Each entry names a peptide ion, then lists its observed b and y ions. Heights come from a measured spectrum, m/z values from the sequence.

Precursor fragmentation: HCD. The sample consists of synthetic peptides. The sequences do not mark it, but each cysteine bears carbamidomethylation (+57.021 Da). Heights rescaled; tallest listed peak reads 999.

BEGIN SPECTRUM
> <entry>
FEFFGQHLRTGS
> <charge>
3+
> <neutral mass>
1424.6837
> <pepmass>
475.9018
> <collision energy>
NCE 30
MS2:
Mz=575.294 height=999 ion=y10++
Mz=501.759 height=609 ion=y9++
Mz=670.363 height=400 ion=y6
Mz=277.118 height=390 ion=b2
Mz=855.443 height=340 ion=y8
Mz=428.225 height=320 ion=y8++
Mz=533.304 height=260 ion=y5
Mz=639.815 height=250 ion=y11++
Mz=420.220 height=230 ion=y4
Mz=335.685 height=180 ion=y6++
Mz=106.050 height=140 ion=y1
Mz=1002.512 height=90 ion=y9
Mz=798.422 height=50 ion=y7
Mz=264.119 height=30 ion=y3
Mz=399.714 height=20 ion=y7++
Mz=424.187 height=20 ion=b3
END SPECTRUM

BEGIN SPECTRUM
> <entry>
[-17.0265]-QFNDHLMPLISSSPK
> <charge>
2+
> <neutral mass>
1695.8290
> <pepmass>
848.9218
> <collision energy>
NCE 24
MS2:
Mz=828.483 height=999 ion=y8
Mz=869.361 height=869 ion=b7
Mz=738.321 height=759 ion=b6
Mz=959.523 height=689 ion=y9
Mz=625.237 height=549 ion=b5
Mz=244.166 height=500 ion=y2
Mz=1072.607 height=370 ion=y10
Mz=605.337 height=320 ion=y11++
Mz=505.262 height=280 ion=y5
Mz=1192.582 height=170 ion=b10
Mz=1453.678 height=140 ion=b13
Mz=331.198 height=110 ion=y3
Mz=662.850 height=90 ion=y12++
Mz=418.230 height=80 ion=y4
Mz=719.872 height=70 ion=y13++
Mz=618.346 height=60 ion=y6
Mz=1079.498 height=60 ion=b9
Mz=1209.666 height=50 ion=y11
Mz=147.113 height=40 ion=y1
Mz=596.795 height=30 ion=b10++
Mz=1366.646 height=30 ion=b12
END SPECTRUM

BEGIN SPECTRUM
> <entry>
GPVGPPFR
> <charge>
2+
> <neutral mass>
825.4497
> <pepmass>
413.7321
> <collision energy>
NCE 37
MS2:
Mz=155.081 height=999 ion=b2
Mz=573.314 height=949 ion=y5
Mz=672.383 height=390 ion=y6
Mz=516.293 height=350 ion=y4
Mz=175.119 height=260 ion=y1
Mz=419.240 height=150 ion=y3
Mz=254.150 height=50 ion=b3
Mz=311.171 height=30 ion=b4
Mz=322.187 height=30 ion=y2
Mz=258.650 height=20 ion=y4++
END SPECTRUM

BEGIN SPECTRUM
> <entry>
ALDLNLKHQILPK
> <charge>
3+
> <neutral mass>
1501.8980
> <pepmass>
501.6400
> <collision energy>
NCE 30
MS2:
Mz=659.896 height=999 ion=y11++
Mz=244.166 height=599 ion=y2
Mz=185.128 height=220 ion=b2
Mz=602.382 height=200 ion=y10++
Mz=735.451 height=200 ion=y6
Mz=545.840 height=180 ion=y9++
Mz=716.438 height=160 ion=y12++
Mz=300.155 height=140 ion=b3
Mz=357.250 height=90 ion=y3
Mz=147.113 height=60 ion=y1
Mz=598.392 height=60 ion=y5
Mz=368.229 height=30 ion=y6++
Mz=470.334 height=30 ion=y4
Mz=1090.673 height=30 ion=y9
Mz=413.239 height=20 ion=b4
END SPECTRUM

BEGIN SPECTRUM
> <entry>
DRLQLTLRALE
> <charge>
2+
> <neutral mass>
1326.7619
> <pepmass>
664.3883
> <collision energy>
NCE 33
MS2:
Mz=606.875 height=999 ion=y10++
Mz=148.060 height=143 ion=y1
Mz=498.801 height=143 ion=b8++
Mz=590.862 height=143 ion=b10++
Mz=815.499 height=143 ion=y7
Mz=1056.641 height=143 ion=y9
Mz=272.135 height=71 ion=b2
Mz=702.414 height=71 ion=y6
Mz=943.557 height=71 ion=y8
END SPECTRUM